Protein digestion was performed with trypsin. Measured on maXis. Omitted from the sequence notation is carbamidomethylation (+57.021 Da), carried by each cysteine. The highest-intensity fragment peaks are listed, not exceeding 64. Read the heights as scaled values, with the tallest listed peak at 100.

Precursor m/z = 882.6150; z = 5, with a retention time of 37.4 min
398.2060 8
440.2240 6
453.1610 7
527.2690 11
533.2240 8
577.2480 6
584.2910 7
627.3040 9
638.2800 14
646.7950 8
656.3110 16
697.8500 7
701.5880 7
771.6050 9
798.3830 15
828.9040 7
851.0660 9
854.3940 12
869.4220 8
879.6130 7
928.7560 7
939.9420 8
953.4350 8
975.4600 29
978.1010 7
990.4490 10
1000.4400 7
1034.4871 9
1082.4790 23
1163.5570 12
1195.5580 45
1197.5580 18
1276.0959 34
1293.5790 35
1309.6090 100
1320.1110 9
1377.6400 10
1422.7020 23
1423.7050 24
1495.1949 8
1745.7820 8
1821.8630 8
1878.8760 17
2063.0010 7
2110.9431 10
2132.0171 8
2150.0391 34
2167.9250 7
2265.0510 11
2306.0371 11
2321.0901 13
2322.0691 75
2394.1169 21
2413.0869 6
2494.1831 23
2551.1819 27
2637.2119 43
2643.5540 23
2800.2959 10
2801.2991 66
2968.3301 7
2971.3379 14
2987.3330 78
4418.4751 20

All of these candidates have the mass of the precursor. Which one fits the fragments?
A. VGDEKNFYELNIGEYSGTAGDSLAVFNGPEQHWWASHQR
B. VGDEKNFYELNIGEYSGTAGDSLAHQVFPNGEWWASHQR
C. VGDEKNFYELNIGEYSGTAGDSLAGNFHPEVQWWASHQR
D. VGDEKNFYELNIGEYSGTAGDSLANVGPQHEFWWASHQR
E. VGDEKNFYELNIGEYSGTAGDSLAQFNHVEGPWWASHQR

The answer is VGDEKNFYELNIGEYSGTAGDSLAGNFHPEVQWWASHQR, option C.

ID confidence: 99%
Matched peaks: y4 at 527.2690, y11 at 1423.7050, y13++ at 854.3940, y14 at 1821.8630, y15 at 1878.8760, y15++ at 939.9420, y16++ at 975.4600, y17 at 2063.0010, y18 at 2150.0391, y19 at 2265.0510, y20 at 2322.0691, y21+++ at 798.3830, y22 at 2494.1831, y23 at 2551.1819, y23++ at 1276.0959, y23+++ at 851.0660, y25 at 2801.2991, y27 at 2987.3330, b8 at 953.4350, b9 at 1082.4790, b10 at 1195.5580, b11 at 1309.6090, b12 at 1422.7020, y18-H2O at 2132.0171, b9-NH3++ at 533.2240, b11-NH3++ at 646.7950, b18-NH3++ at 1000.4400, b28-H2O at 2968.3301